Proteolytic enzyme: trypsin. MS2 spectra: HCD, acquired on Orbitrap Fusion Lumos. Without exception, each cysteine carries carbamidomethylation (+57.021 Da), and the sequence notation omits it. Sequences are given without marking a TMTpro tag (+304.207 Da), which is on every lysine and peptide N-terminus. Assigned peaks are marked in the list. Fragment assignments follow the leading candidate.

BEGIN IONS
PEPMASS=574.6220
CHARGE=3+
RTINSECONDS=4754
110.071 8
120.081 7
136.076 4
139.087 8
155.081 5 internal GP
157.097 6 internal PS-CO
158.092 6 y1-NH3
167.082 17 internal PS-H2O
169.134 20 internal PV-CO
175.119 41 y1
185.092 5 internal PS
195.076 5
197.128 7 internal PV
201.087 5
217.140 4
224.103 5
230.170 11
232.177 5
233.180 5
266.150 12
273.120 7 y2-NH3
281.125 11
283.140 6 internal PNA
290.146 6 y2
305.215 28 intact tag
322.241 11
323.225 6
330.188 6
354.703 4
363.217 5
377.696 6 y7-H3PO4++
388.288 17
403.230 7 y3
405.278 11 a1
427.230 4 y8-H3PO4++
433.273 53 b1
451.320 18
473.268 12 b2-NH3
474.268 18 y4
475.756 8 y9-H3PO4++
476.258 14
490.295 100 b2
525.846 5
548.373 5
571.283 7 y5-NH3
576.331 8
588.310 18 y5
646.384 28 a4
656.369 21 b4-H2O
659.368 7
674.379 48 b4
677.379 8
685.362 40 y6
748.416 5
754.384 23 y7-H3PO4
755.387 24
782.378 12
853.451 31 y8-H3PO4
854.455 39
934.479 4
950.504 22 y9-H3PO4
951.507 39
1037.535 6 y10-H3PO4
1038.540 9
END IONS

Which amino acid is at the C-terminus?
R, arginine.

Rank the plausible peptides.
QGPSPVS[Phospho]PNALDR
Probability correct: 99%

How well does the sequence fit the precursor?
The error is -1.6 ppm, given a calculated m/z of 574.6229.

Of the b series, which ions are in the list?
b1, b2 and b4.